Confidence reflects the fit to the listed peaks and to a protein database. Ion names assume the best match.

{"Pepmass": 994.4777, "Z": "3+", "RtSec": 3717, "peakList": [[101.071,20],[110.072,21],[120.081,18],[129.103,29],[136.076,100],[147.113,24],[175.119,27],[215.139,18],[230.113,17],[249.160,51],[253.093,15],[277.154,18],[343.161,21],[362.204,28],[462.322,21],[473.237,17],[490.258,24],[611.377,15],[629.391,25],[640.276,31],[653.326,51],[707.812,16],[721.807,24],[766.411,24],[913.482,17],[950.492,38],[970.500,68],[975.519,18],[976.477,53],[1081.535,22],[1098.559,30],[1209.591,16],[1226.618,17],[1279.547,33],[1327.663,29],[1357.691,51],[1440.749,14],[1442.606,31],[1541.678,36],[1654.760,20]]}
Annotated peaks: y1 +K = 147.113, y4 +GSA = 362.204, y5 +Q = 490.258, y6 +Y = 653.326, y7 +I = 766.411, y8 +F = 913.482, y9 +G = 970.500, y10 +Q = 1098.559, y11 +Q = 1226.618, y12 +T = 1327.663, y13 +L = 1440.749, b2 +YL = 277.154, b10 = 1279.547, b10^2 = 640.276, b11 +Y = 1442.606, b11^2 = 721.807, b12 +V = 1541.678, b13 +L = 1654.760, y1-H2O = 129.103, y5-NH3 = 473.237, y10-NH3 = 1081.535, y11-NH3 = 1209.591, a2 = 249.160, int(LT) = 215.139, int(TQ) = 230.113, imm(Q) = 101.071, imm(F) = 120.081, imm(Y) = 136.076
Suggested sequence: YLDSEEERQEYVLTQQGFIYQGSAK, secure
Elemental formula: C132H197N33O46; Error: +0.7 ppm; Backbone bonds with an ion: 14 of 24; Protein match: Protein-glutamine gamma-glutamyltransferase 2 (TGM2, P21980); Location: 149-173; Measured neutral mass: 2980.411 Da

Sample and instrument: Sample source (organism): Homo sapiens. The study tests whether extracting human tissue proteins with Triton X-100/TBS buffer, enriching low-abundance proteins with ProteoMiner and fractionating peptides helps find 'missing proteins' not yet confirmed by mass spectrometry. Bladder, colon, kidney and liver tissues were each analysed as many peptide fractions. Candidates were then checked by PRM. Experimental condition: material: liver tissue; method: LC-MS/MS, Q Exactive HF. Note that fragmentation was by HCD.